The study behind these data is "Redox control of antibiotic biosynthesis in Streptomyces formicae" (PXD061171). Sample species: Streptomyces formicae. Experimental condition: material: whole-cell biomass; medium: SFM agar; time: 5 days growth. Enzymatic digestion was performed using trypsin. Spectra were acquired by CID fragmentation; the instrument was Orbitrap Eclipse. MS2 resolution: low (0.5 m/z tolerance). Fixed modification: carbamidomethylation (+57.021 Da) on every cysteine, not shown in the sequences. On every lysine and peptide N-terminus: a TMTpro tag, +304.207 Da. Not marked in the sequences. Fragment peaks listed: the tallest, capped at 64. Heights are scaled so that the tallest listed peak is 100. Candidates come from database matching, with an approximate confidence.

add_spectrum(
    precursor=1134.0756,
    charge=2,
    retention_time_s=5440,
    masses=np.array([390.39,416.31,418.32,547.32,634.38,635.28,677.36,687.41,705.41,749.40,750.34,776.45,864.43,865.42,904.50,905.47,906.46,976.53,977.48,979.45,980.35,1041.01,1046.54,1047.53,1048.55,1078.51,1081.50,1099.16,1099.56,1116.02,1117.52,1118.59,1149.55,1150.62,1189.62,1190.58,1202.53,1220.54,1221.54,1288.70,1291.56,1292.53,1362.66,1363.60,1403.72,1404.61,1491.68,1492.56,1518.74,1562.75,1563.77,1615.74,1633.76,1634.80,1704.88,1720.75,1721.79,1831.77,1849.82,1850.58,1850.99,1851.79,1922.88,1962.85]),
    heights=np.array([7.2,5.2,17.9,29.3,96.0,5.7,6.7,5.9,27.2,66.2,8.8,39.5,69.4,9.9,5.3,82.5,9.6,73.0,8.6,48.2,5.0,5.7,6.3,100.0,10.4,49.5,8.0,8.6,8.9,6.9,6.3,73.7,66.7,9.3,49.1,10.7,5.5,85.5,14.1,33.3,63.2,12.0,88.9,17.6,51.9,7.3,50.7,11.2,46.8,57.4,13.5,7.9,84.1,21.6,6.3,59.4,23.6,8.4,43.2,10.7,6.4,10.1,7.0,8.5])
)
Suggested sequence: LESAAEAAAAVDDDAFAAVR (confidence 0.99)
Modifications: only the fixed ones
Monoisotopic mass: 2266.1402 Da
Explained intensity: 94%
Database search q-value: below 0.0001
Source protein: Transcriptional regulator, TetR family (KY5_7343, A0A291QKY8)
Residues whose order the peaks leave open: D14-A15, A18-R20
Peaks accounted for: [(416.31, "y4"), (749.40, "y7"), (864.43, "y8"), (979.45, "y9"), (1078.51, "y10"), (1149.55, "y11"), (1220.54, "y12"), (1291.56, "y13"), (1362.66, "y14"), (1491.68, "y15"), (1562.75, "y16"), (1633.76, "y17"), (1720.75, "y18"), (1849.82, "y19"), (418.32, "b1"), (547.32, "b2"), (705.41, "b4"), (776.45, "b5"), (905.47, "b6"), (976.53, "b7"), (1047.53, "b8"), (1118.59, "b9"), (1189.62, "b10"), (1288.70, "b11"), (1403.72, "b12"), (1518.74, "b13"), (1704.88, "b15"), (1922.88, "b17"), (1202.53, "y12-H2O"), (1831.77, "y19-H2O"), (687.41, "b4-H2O"), (390.39, "a1"), (677.36, "a4"), (634.38, "y6 or b3"), (750.34, "y7 13C"), (865.42, "y8 13C"), (906.46, "b6 13C"), (977.48, "b7 13C"), (980.35, "y9 13C"), (1048.55, "b8 13C"), (1150.62, "y11 13C"), (1190.58, "b10 13C"), (1221.54, "y12 13C"), (1292.53, "y13 13C"), (1363.60, "y14 13C"), (1404.61, "b12 13C"), (1492.56, "y15 13C"), (1563.77, "y16 13C"), (1634.80, "y17 13C"), (1721.79, "y18 13C")]